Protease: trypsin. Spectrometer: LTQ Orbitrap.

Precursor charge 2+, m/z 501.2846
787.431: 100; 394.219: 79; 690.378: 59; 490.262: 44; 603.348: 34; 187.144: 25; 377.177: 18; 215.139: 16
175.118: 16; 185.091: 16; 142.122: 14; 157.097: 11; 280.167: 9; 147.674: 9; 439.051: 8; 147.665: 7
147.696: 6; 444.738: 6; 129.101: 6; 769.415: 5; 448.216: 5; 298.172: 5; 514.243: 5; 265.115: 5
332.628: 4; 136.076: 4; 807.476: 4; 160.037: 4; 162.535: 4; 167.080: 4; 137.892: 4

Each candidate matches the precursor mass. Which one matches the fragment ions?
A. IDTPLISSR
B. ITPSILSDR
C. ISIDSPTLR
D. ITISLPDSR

Option B. Totals of matched b and y ions: 2 for A, 9 for B, 2 for C and 6 for D.

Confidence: 99%
Peak identities:
mz,ion
175.118,y1
377.177,y3
490.262,y4
603.348,y5
690.378,y6
787.431,y7
394.219,y7 2+
444.738,y8 2+
215.139,b2
769.415,y7-H2O
187.144,a2
157.097,internal PS-CO
167.080,internal PS-H2O
185.091,internal PS